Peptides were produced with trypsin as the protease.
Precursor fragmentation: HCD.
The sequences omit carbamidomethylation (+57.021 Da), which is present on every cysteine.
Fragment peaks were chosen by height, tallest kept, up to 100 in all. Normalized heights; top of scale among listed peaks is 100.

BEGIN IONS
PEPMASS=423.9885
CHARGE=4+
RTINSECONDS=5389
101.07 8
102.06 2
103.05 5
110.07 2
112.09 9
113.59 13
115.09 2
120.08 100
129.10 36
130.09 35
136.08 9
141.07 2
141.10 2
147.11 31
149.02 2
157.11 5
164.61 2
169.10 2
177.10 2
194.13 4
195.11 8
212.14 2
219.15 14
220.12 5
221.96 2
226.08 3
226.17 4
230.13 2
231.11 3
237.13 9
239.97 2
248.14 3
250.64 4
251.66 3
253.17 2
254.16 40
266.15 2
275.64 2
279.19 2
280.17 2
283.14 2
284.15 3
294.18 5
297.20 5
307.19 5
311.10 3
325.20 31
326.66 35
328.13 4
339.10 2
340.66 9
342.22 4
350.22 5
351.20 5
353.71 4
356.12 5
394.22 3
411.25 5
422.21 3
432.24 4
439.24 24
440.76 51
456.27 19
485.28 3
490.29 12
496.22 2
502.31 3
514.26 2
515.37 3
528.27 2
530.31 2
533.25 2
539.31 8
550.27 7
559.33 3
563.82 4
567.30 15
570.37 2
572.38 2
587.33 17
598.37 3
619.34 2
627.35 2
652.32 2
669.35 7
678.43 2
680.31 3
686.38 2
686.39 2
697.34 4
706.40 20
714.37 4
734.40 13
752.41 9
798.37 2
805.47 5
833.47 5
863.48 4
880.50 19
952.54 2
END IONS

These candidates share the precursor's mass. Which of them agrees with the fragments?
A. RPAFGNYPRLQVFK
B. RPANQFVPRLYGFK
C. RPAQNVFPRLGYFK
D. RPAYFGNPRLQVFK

Candidate B.

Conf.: confident
Annotated peaks:
147.11: y1
294.18: y2
351.20: y3
514.26: y4
627.35: y5
880.50: y7
440.76: y7²⁺
490.29: y8²⁺
563.82: y9²⁺
254.16: b2
325.20: b3
439.24: b4
220.12: b4²⁺
567.30: b5
284.15: b5²⁺
714.37: b6
129.10: y1-H2O
130.09: y1-NH3
863.48: y7-NH3
432.24: y7-NH3²⁺
619.34: y10-NH3²⁺
237.13: b2-NH3
307.19: b3-H2O
422.21: b4-NH3
550.27: b5-NH3
275.64: b5-NH3²⁺
697.34: b6-NH3
226.17: a2
297.20: a3
411.25: a4
539.31: a5
141.10: int. PA-CO
169.10: int. PA
283.14: int. PAN
530.31: int. PRLY
587.33: int. PRLYG
734.40: int. PRLYGF
101.07: immonium Q
112.09: immonium R-NH3
120.08: immonium F
136.08: immonium Y